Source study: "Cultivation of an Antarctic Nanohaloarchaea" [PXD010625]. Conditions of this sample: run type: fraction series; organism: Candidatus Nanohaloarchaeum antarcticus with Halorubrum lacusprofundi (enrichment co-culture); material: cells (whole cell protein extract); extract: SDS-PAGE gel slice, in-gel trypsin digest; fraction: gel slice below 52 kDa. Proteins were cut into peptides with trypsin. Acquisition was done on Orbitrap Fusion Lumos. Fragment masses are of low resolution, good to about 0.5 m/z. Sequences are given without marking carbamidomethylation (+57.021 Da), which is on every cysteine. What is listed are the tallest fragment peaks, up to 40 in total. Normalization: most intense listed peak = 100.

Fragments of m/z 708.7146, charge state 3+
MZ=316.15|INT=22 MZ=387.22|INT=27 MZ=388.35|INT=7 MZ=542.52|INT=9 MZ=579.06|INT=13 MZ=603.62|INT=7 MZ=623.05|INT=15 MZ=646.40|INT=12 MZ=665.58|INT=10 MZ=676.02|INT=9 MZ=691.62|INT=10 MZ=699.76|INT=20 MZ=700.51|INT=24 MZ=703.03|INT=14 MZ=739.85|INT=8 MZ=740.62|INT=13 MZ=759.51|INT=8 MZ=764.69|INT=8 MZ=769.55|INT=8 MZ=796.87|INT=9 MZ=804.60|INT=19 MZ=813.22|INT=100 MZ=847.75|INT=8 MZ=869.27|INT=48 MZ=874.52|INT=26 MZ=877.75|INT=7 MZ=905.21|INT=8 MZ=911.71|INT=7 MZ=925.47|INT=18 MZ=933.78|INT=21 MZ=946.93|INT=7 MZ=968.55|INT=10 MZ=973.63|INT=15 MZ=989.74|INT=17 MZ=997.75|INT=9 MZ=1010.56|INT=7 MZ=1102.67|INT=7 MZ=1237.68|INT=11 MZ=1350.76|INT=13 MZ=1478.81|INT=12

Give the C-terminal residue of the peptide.
Lysine (K).

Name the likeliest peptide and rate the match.
(+42.01)-SEGALPKQDAVLRVDDLQK, 99%

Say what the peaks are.
| m/z | ion |
|---|---|
| 316.15 | b3 |
| 387.22 | b4 |
| 542.52 | y14+++ |
| 579.06 | y10++ |
| 623.05 | y17+++ |
| 691.62 | y12-H2O++ |
| 700.51 | y12++ |
| 703.03 | p-H2O+++ |
| 764.69 | y13++ |
| 813.22 | y14++ |
| 869.27 | b16++ |
| 905.21 | y16++ |
| 925.47 | b17++ |
| 933.78 | y17++ |
| 968.55 | b9 |
| 989.74 | b18++ |